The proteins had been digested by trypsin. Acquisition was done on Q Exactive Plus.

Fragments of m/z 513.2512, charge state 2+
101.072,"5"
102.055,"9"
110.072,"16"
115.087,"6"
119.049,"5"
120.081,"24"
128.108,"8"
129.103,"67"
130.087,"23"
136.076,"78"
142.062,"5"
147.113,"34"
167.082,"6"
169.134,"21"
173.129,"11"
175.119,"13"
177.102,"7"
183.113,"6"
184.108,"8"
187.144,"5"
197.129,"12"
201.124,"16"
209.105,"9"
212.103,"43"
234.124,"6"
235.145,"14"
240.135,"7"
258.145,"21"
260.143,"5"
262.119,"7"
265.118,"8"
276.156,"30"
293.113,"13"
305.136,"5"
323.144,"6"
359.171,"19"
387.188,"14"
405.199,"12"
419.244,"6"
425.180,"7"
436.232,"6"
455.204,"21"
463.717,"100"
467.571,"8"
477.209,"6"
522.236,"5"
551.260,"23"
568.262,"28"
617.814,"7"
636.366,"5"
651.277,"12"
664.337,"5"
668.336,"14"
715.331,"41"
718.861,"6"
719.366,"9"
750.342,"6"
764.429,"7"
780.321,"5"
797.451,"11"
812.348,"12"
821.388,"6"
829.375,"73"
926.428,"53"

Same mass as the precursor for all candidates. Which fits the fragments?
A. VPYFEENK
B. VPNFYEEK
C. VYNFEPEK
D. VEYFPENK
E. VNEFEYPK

Choice B, VPNFYEEK. Number of matched b and y ions: 5 for A, 10 for B, 5 for C, 3 for D and 3 for E.

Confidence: almost certain
Annotation: immonium E 102.055 | immonium F 120.081 | y1-H2O 129.103 | y1-NH3 130.087 | immonium Y 136.076 | y1 147.113 | a2 169.134 | int. PN-CO 184.108 | b2 197.129 | int. PN 212.103 | int. NF-CO 234.124 | y2-H2O 258.145 | int. NF 262.119 | int. YE-CO 265.118 | y2 276.156 | int. YE 293.113 | int. PNF 359.171 | y3-H2O 387.188 | y3 405.199 | int. NFY 425.180 | y7-NH3++ 455.204 | y7++ 463.717 | int. PNFY 522.236 | y4 568.262 | int. PNFYE 651.277 | y5 715.331 | b6 750.342 | int. PNFYEE 780.321 | y6-NH3 812.348 | y6 829.375 | y7 926.428